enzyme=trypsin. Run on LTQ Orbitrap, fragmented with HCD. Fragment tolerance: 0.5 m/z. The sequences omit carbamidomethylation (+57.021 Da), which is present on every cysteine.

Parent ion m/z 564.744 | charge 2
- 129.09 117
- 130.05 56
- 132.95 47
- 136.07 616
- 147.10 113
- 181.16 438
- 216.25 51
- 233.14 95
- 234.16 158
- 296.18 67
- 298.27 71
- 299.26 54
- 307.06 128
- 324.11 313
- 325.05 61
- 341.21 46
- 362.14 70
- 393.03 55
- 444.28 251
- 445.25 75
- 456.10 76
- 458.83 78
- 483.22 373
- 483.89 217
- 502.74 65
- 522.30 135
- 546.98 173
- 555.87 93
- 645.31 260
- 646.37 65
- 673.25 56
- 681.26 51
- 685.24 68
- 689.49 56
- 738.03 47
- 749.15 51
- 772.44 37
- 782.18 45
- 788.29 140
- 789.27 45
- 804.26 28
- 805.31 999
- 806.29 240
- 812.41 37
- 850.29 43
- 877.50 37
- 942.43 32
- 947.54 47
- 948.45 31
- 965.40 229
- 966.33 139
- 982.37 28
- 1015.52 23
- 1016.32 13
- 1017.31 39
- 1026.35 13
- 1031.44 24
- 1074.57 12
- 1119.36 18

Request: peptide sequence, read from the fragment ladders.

From precursor m/z 564.744 and charge 2+, the neutral mass comes to 1127.473 Da.

From a start of water plus a proton (19.018), the y ions read from the C-terminal end:
y1 147.10: +128.08 = K/Q
y2 234.16: +87.06 = S
y4 444.28: +210.12 = a gap that may be L/I + P (this step gives no order)
y6 645.31: +201.03 = a gap that may be N + S (this step gives no order)
y7 805.31: +160.00 = C(+57.02)
y8 965.40: +160.09 = C(+57.02)
MH+ - last y ion: 163.08 = Y

b-ion ladder, read starting at the N-terminus, from a single proton (1.007):
b2 324.11: +323.10 = a gap that may be C(+57.02) + Y, or H + W (this step gives no order)
b? 685.24: +361.13 = an unresolved gap
b? 782.18: +96.94 = P
b? 982.37: +200.19 = a gap that may be A + E, or L/I + S, or T + V (this step gives no order)
Last b ion to MH+ minus water: 128.10 = K/Q

b 782.18 plus y 234.16 differs from the neutral mass plus two protons by 113.15 = L/I

What the steps support is YCC[201.03 Da]PLS(K/Q); they leave the rest open. Any L could be I.

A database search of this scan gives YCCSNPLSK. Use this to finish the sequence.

Gap 201.03 -> SN (201.075)
Calculated mass 1127.474 Da; observed 1127.473 Da.

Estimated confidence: 99%
Annotated peaks: 129.09 y1-H2O, 147.10 y1, 234.16 y2, 296.18 a2, 307.06 b2-NH3, 324.11 b2, 444.28 y4, 445.25 y4 isotope, 456.10 a3, 483.22 y8^2+, 555.87 p-H2O^2+, 645.31 y6, 646.37 y6 isotope, 685.24 b5, 782.18 b6, 788.29 y7-NH3, 789.27 y7-NH3 isotope, 805.31 y7, 806.29 y7 isotope, 947.54 y8-H2O, 965.40 y8, 966.33 y8 isotope, 982.37 b8